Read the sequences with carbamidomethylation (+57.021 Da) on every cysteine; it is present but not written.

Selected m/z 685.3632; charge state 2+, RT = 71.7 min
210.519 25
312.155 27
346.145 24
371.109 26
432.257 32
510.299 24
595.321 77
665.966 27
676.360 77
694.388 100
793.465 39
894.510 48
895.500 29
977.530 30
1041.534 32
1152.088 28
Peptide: QTVM(ox)TVVYGVTR (confidence 99%)
Monoisotopic mass: 1368.7071 Da; Explained intensity: 67%; Cleavages seen: 6 of 11; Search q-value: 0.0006; Taxon: Homo sapiens; Neutral mass: 1368.712 Da; Order not shown by the fragments: Q1-V3, G9-R12
Peak labels: {"b3-NH3": 312.16, "y4": 432.26, "y5": 595.32, "parent-H2O^2": 676.36, "y6": 694.39, "y7": 793.47, "y8": 894.51, "y9": 1041.53}

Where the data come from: Taxonomy: Homo sapiens. Digested with trypsin. The peptide ions were fragmented by HCD; the mass spectrometer was Orbitrap Exploris 480.